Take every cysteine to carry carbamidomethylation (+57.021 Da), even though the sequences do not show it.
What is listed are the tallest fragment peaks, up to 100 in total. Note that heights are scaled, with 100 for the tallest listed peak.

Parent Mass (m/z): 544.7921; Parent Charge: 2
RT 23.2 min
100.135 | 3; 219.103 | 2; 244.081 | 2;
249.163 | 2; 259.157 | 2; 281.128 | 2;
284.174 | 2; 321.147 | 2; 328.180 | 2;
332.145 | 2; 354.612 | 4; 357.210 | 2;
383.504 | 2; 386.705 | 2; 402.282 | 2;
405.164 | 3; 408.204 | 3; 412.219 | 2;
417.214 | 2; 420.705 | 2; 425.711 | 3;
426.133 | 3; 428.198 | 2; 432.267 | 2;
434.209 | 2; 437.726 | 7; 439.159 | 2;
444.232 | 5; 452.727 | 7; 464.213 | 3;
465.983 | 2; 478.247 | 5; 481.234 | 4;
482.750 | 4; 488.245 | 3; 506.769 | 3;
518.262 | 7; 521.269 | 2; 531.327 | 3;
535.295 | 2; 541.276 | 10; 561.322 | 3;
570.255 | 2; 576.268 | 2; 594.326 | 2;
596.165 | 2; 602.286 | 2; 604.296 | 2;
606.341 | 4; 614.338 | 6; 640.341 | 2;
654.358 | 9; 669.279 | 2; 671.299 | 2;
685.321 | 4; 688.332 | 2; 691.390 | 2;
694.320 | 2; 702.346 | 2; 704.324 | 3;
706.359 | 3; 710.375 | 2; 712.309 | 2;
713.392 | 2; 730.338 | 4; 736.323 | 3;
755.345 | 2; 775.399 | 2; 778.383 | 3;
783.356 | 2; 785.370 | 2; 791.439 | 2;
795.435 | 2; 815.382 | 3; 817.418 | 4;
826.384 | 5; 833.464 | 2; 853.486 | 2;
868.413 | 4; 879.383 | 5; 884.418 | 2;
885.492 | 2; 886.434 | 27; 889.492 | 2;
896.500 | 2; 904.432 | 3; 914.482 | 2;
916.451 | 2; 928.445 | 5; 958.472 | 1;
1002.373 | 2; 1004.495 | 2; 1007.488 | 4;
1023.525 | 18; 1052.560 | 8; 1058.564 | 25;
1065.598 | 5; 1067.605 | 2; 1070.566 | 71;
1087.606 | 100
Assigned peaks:
mz,ion
402.282,y_3
541.276,y_4
654.358,y_5
817.418,y_6
904.432,y_7
452.727,y_7++
488.245,y_8++
815.382,b_7
408.204,b_7++
886.434,y_7-H2O
958.472,y_8-NH3
417.214,b_4-H2O
669.279,b_6-H2O
Candidate peptides:
  LASYLDKVR with an aluminium ion in place of three protons (+23.958 Da); the site is not settled | possible, 40%
Measured neutral mass: 1087.570 Da

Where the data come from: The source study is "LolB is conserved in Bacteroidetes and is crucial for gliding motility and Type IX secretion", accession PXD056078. Species: Flavobacterium johnsoniae. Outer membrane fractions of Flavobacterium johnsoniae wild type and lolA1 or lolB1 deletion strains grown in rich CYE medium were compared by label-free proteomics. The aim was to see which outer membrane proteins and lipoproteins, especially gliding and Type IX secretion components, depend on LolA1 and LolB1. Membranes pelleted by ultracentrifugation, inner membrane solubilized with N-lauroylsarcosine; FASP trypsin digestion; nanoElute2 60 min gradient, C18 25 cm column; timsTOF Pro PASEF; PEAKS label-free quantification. Peptides were generated by digestion with trypsin. The instrument was timsTOF Pro.